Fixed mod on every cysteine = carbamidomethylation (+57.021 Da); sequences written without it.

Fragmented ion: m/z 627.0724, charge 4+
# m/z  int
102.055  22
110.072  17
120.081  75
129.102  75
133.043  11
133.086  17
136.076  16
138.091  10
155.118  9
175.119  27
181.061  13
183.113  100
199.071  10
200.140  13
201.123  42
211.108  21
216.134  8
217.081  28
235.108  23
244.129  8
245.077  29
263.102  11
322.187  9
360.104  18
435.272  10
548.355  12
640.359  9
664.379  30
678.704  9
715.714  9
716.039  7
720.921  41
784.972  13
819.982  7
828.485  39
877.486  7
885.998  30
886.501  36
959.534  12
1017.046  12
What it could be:
1. EVDEDFDSKLSFREFLLIFR 99%
Modified residues: none | Precursor mass error: +0.7 ppm | Intensity explained: 62% | Source protein: EF-hand domain-containing protein D2 (EFHD2, Q96C19) | Protein positions: 139-158 | Protein's organism: Homo sapiens | Observed mass: 2504.260 Da
Peaks accounted for: 175.12 (y1 +R); 322.19 (y2 +F); 435.27 (y3 +I); 548.36 (y4 +L); 664.38 (y10²⁺); 720.92 (y11²⁺ +L); 784.97 (y12²⁺ +K); 828.49 (y13²⁺ +S); 886.00 (y14²⁺ +D); 959.53 (y15²⁺ +F); 1017.05 (y16²⁺ +D); 877.49 (y14-NH3²⁺); 211.11 (b2-H2O); 102.06 (a1); 201.12 (a2); 216.13 (internal-SK); 217.08 (internal-DE-CO); 235.11 (internal-SF); 245.08 (internal-DE); 263.10 (internal-DF); 360.10 (internal-DED); 120.08 (F immonium); 886.50 (y14²⁺ M+1)

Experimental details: Sample from Homo sapiens. Conditions of this sample: material: peripheral blood mononuclear cells; treatment: untreated control; extract: cytoplasmic proteins; method: LC-MS/MS, Q Exactive. The digest was prepared with trypsin. Fragmentation technique: HCD.